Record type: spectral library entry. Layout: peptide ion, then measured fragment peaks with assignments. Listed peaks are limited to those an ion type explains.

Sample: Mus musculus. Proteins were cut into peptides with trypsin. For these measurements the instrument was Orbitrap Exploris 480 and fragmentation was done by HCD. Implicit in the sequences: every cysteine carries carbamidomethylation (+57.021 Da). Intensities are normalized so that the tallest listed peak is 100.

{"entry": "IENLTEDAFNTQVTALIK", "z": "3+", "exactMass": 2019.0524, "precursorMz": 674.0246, "mz_values": [120.081, 129.103, 130.087, 147.113, 187.144, 200.139, 215.139, 228.136, 243.134, 260.199, 262.120, 346.126, 357.177, 373.284, 444.321, 545.368, 644.435, 772.493, 815.381, 873.543, 886.410, 969.575, 970.564, 987.584, 1116.650, 1117.642, 1134.666], "intensity_values": [100, 14, 9, 19, 16, 14, 34, 11, 32, 10, 7, 9, 34, 8, 7, 20, 35, 24, 14, 45, 12, 16, 14, 19, 6, 9, 8], "label": ["Imm-F", "y1-H2O", "y1-NH3", "y1", "y3 2+", "int. NL-CO", "a2", "int. NL", "b2", "y2", "int. FN", "int. TED", "b3", "y3", "y4", "y5", "y6", "y7", "b7", "y8", "b8", "y9-H2O", "y9-NH3", "y9", "y10-H2O", "y10-NH3", "y10"]}
Posterior probability: 0.99

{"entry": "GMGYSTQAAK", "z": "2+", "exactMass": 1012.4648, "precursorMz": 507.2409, "mz_values": [129.102, 130.086, 136.076, 147.113, 161.074, 189.069, 189.089, 193.097, 200.139, 218.151, 221.092, 246.091, 251.103, 289.188, 317.146, 388.186, 400.220, 404.204, 417.246, 478.731, 518.294, 605.326, 768.389, 807.396, 825.411], "intensity_values": [18, 4, 21, 9, 60, 30, 3, 17, 3, 7, 3, 15, 2, 7, 2, 3, 5, 3, 4, 2, 12, 52, 17, 5, 100], "label": ["y1-H2O", "y1-NH3", "Imm-Y", "y1", "a2", "b2", "int. ST", "int. GY-CO", "y2-H2O", "y2", "int. GY", "b3", "int. YS", "y3", "int. STQ", "int. STQA", "y4-NH3", "y8-H2O 2+", "y4", "y9 2+", "y5", "y6", "y7", "y8-H2O", "y8"]}
Posterior probability: 0.99

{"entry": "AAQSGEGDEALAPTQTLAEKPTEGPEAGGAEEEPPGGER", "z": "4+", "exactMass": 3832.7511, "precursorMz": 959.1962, "mz_values": [129.067, 175.119, 201.088, 259.093, 306.659, 309.157, 327.166, 358.174, 515.260, 612.310, 741.349, 845.332, 870.392, 898.349, 916.365, 997.467, 999.444, 1011.424, 1012.440, 1029.453, 1061.979, 1070.472, 1082.478, 1097.509, 1100.491, 1127.499, 1154.048, 1184.510, 1204.555, 1255.573, 1325.646, 1359.154, 1367.664, 1382.635], "intensity_values": [4, 4, 4, 6, 40, 4, 4, 4, 13, 100, 23, 6, 24, 5, 15, 6, 21, 4, 5, 21, 4, 7, 9, 8, 31, 12, 5, 18, 4, 4, 6, 4, 6, 4], "label": ["int. AG", "y1", "int. EA", "int. EE", "y6 2+", "int. PPGG", "int. PTQ", "b4", "y5", "y6", "y7", "b9", "y8", "b10-H2O", "b10", "y20 2+", "y9", "b11-H2O", "b11-NH3", "b11", "y21 2+", "y10", "b12-H2O", "y22 2+", "b12", "y11", "y23 2+", "y12", "y24 2+", "y13", "b27 2+", "y27-NH3 2+", "y27 2+", "b29 2+"]}
Posterior probability: 0.99

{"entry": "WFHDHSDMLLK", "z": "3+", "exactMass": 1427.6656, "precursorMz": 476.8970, "mz_values": [110.071, 120.081, 129.102, 130.086, 147.113, 159.092, 260.197, 548.265, 621.800, 706.379, 843.441, 958.468], "intensity_values": [23, 100, 98, 24, 39, 38, 10, 17, 11, 10, 8, 8], "label": ["Imm-H", "Imm-F", "y1-H2O", "y1-NH3", "y1", "Imm-W", "y2", "y9 2+", "y10 2+", "y6", "y7", "y8"]}
Posterior probability: 0.99